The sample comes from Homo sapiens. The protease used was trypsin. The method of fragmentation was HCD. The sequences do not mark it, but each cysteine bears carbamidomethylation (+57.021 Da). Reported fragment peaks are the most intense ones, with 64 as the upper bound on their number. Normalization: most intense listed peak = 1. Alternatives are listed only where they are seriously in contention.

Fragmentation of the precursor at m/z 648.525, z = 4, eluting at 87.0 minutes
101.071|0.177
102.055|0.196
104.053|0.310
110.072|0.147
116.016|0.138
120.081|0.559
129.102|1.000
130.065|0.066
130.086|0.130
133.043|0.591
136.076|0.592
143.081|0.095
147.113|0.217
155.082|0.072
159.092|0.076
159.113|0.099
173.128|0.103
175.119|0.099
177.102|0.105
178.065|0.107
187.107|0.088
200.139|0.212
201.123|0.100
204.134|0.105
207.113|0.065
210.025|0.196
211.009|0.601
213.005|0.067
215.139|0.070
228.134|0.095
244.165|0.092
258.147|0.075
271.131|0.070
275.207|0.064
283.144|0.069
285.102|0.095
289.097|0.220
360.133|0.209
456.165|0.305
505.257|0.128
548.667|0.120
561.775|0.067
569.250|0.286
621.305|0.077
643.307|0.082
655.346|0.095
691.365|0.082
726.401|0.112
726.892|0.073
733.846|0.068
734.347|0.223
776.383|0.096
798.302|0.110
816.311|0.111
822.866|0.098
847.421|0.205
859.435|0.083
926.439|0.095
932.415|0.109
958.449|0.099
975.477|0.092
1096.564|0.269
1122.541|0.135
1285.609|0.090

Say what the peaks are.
{"y1+ +K": 147.113, "y2+ +K": 275.207, "y6+": 776.383, "y7+ +A": 847.421, "y7+++": 283.144, "y8+ +Q": 975.477, "y9+ +F": 1122.541, "y9++": 561.775, "y10+ +Y": 1285.609, "y10++": 643.307, "y13++ +CQA": 822.866, "b2+ +M(ox)H": 285.102, "b4+ +GN": 456.165, "b5+ +L": 569.250, "b7+ +CS": 816.311, "y1-H2O+": 129.102, "y1-NH3+": 130.086, "y4-H2O++": 258.147, "y8-NH3+": 958.449, "y12-H2O++": 733.846, "y12-NH3++": 734.347, "b7-H2O+": 798.302, "int. NL-CO": 200.139, "int. NL": 228.134, "int. CQ": 289.097, "int. CQA": 360.133, "imm. Q": 101.071, "imm. E": 102.055, "imm. M": 104.053, "imm. H": 110.072, "imm. F": 120.081, "imm. C(cam)": 133.043, "imm. Y": 136.076}

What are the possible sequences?
M(ox)HGNLCSMCQAYFQAENEEKK
Reliability: firm, 99%